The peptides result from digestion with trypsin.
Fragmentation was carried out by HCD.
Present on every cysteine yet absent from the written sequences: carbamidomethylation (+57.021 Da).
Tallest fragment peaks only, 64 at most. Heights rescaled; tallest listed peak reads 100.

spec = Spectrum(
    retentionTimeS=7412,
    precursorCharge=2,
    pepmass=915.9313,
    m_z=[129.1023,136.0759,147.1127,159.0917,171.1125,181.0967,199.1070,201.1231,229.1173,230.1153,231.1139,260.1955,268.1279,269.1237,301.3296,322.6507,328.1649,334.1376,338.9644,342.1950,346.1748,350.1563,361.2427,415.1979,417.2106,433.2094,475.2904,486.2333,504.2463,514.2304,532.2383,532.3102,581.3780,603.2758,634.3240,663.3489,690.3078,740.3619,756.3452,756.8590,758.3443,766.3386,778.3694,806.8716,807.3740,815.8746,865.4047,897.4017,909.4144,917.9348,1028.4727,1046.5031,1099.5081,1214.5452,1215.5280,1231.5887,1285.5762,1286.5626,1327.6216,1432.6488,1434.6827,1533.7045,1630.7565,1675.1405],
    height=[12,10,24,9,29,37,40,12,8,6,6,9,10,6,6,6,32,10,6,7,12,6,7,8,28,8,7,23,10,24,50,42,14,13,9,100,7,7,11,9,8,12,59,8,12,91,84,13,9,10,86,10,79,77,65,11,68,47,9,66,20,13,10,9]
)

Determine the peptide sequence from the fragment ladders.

The 2+ precursor ion, m/z 915.9313, has neutral mass 1829.848 Da.

y ladder from the C-terminus, baseline water + proton = 19.018:
y1 147.1127: +128.0949 = K
y2 260.1955: +113.0828 = L/I
y3 361.2427: +101.0472 = T
y4 475.2904: +114.0477 = N
y5 532.3102: +57.0198 = G
y6 663.3489: +131.0387 = M
y7 778.3694: +115.0205 = a mass that would fit D
y8 865.4047: +87.0353 = S
y9 1028.4727: +163.0680 = Y
y10 1099.5081: +71.0354 = A
y11 1214.5452: +115.0371 = D
y12 1285.5762: +71.0310 = A
y13 1432.6488: +147.0726 = F
y14 1533.7045: +101.0557 = T
y15 1630.7565: +97.0520 = P
Final y -> MH+: 200.10 = a mass that would fit A + E, or L/I + S, or T + V

The steps fix [200.10 Da]PTFADAYS[115.0205 Da]MGNTLK, where a mass stands for residues that they leave open. L stands for leucine or isoleucine, which have the same mass.

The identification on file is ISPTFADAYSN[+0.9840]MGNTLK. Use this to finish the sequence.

IS weighs 200.116, for the gap of 200.10.
N[+0.9840] weighs 115.027, for the gap of 115.0205.
Total: 1829.851 Da calculated, 1829.848 Da from the precursor.

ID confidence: 0.99
Explained peaks: 129.1023 y1-18; 136.0759 immonium Y; 147.1127 y1; 171.1125 int. PT-28; 181.0967 int. PT-18; 199.1070 int. PT; 201.1231 b2; 260.1955 y2; 328.1649 int. PTF-18; 334.1376 int. FAD; 346.1748 int. PTF; 361.2427 y3; 417.2106 int. PTFA; 433.2094 y8^2; 475.2904 y4; 532.2383 int. PTFAD; 532.3102 y5; 603.2758 int. PTFADA; 663.3489 y6; 758.3443 y14-18^2; 778.3694 y7; 806.8716 y15-18^2; 807.3740 y15-17^2; 815.8746 y15^2; 865.4047 y8; 1028.4727 y9; 1099.5081 y10; 1214.5452 y11; 1285.5762 y12; 1432.6488 y13; 1533.7045 y14; 1630.7565 y15